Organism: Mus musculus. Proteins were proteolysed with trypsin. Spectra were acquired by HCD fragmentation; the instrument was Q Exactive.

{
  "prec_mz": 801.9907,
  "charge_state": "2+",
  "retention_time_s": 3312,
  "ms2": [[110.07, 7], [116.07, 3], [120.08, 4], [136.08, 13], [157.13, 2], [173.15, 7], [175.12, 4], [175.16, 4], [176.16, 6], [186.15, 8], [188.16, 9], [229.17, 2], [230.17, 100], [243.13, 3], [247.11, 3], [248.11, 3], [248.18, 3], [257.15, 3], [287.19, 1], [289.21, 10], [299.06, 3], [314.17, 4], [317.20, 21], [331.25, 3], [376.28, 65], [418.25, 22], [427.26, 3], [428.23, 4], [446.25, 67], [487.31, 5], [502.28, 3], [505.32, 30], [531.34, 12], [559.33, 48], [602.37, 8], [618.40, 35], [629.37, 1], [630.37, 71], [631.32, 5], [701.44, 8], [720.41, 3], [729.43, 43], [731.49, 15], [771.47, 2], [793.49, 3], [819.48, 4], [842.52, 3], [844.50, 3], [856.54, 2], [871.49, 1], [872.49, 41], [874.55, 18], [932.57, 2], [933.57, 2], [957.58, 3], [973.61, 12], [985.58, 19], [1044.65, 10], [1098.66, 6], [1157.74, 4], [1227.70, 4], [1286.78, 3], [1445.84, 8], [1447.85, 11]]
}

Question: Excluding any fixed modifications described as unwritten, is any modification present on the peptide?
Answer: Yes, namely a TMT 6/10/11-plex tag on the N-terminus, methylation on E6 and a TMT 6/10/11-plex tag on K10.

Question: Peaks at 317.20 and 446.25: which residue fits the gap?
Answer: Subtraction gives 129.05, which matches the residue mass of glutamate (E) (129.04).

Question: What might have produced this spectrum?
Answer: (tmt)-SELAVE(me)ILEK(tmt)
Confidence: 90%

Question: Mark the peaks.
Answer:
m/z 230.17: intact tag
m/z 630.37: b4
m/z 446.25: b2
m/z 376.28: y1
m/z 559.33: b3
m/z 729.43: b5
m/z 872.49: b6
m/z 618.40: y3
m/z 505.32: y2
m/z 418.25: a2
m/z 317.20: b1
m/z 985.58: b7
m/z 874.55: y5
m/z 731.49: y4
m/z 531.34: a3
m/z 973.61: y6
m/z 1044.65: y7
m/z 289.21: a1
m/z 701.44: a5
m/z 602.37: a4
m/z 1098.66: b8
m/z 487.31: y6²⁺
m/z 1157.74: y8
m/z 314.17: internal ELA
m/z 428.23: b2-H2O
m/z 1227.70: b9
m/z 1286.78: y9
m/z 243.13: internal EL
m/z 427.26: internal LAVE(me)
m/z 844.50: a6
m/z 957.58: a7
m/z 257.15: internal E(me)I
m/z 856.54: y5-H2O

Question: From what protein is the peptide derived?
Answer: Myomesin-1 (Myom1, Q62234), residues 1230 to 1239.

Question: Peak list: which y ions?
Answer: y1, y2, y3, y4, y5, y6, y7, y8 and y9.

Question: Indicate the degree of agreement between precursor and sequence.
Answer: From the calculated m/z, 801.9896, an error of +1.4 ppm follows.

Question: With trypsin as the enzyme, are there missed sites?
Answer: Missed cleavages: none.